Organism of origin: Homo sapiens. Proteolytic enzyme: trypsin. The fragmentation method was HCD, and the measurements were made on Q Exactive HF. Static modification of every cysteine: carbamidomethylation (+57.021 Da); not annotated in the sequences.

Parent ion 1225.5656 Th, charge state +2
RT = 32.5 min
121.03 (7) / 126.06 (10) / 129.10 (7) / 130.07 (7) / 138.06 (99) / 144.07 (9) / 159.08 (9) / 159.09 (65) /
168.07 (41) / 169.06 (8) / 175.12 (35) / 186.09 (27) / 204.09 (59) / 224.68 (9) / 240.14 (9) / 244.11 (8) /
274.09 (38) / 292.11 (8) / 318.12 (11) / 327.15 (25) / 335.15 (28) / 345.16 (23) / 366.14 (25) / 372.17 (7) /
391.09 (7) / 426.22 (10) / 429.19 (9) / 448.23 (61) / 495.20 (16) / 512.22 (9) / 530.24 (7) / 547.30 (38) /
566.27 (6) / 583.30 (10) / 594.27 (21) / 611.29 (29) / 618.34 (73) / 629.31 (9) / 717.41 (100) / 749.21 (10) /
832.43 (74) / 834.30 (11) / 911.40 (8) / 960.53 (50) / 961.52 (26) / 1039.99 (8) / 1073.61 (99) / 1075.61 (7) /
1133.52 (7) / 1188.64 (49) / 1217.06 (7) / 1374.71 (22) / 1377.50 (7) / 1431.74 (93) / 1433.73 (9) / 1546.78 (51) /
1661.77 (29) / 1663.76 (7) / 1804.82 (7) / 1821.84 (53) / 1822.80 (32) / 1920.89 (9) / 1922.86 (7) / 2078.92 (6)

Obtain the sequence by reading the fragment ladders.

The precursor ion (m/z 1225.5656, charge 2+) has a neutral mass of 2449.117 Da.

The y series goes from the C-terminus, and its starting value is water plus a proton (19.018):
y1 175.12: +156.10 = R
y2 335.15: +160.03 = C(+57.02)
y3 448.23: +113.08 = L/I
y4 547.30: +99.07 = V
y5 618.34: +71.04 = A
y6 717.41: +99.07 = V
y7 832.43: +115.02 = D
y8 960.53: +128.10 = K
y9 1073.61: +113.08 = L/I
y10 1188.64: +115.03 = D
y11 1374.71: +186.07 = W
y12 1431.74: +57.03 = G
y13 1546.78: +115.04 = D
y15 1821.84: +275.06 = possibly C(+57.02) + D
y16 1920.89: +99.05 = V
Interval from the last y ion to the full peptide (MH+): 529.23 = an unresolved gap

The b series goes from the N-terminus, and its starting value is a proton (1.007):
b2 186.09: +185.08 = possibly A + N, or G + Q
b3 372.17: +186.08 = W
b4 429.19: +57.02 = G
b5 530.24: +101.05 = T
b6 629.31: +99.07 = V

The steps fix (185.08 Da)WGTV(275.06 Da)DGWDLKDVAVLCR, where a mass stands for residues that they leave open. Any L could be I.

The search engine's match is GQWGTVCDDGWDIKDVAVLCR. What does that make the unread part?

185.08 = GQ (calculated 185.080)
275.06 = C[Carbamidomethyl]D (calculated 275.058)
Total: 2449.115 Da calculated, 2449.117 Da from the precursor.

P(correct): 99%
Peak labels:
mz,ion
175.12,y1 +R
335.15,y2 +C
448.23,y3 +L
547.30,y4 +V
618.34,y5 +A
717.41,y6 +V
832.43,y7 +D
960.53,y8 +K
1073.61,y9 +I
1188.64,y10 +D
1374.71,y11 +W
1431.74,y12 +G
1546.78,y13 +D
1661.77,y14 +D
1821.84,y15 +C
1920.89,y16 +V
1039.99,y18++ +GT
186.09,b2 +GQ
372.17,b3 +W
429.19,b4 +G
530.24,b5 +T
629.31,b6 +V
1377.50,b12
318.12,y2-NH3
1804.82,y15-NH3
169.06,b2-NH3
512.22,b5-H2O
611.29,b6-H2O
1217.06,parent-NH3++
159.08,internal-GT
244.11,internal-WG
327.15,internal-WGT-H2O
345.16,internal-WGT
391.09,internal-CDD
159.09,W immonium